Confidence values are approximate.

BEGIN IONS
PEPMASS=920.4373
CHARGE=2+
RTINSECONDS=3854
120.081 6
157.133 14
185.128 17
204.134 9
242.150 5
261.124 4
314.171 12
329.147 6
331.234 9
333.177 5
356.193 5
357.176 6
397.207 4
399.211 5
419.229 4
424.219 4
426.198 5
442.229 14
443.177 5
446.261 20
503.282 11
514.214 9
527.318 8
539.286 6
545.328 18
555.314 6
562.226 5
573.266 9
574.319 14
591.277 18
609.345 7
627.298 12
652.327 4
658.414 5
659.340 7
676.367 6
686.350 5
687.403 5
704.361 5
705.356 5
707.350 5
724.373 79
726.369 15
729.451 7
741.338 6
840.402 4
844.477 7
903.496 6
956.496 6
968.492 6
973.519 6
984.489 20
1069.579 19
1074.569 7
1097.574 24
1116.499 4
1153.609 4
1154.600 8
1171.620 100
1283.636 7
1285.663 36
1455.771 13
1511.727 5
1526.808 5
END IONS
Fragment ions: 120.081: imm. F; 329.147: y2; 399.211: b3; 609.345: b5; 707.350: b6-NH3; 724.373: b6; 956.496: a8; 984.489: b8; 1069.579: a9; 1097.574: b9; 1116.499: y9; 1154.600: b10; 1283.636: b11; 1511.727: b13
Ranking: {"RQNPLDPYIGENNFY": "99%"}
Explained intensity: 28%
Backbone bonds with an ion: 8 of 14
Cleavage: one end was not made by the enzyme
Residues the ladder does not order: R1-N3, P4-L5, P7-Y8, F14-Y15

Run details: Protein digestion was performed with trypsin. Tandem mass spectra were obtained on Orbitrap Exploris 480.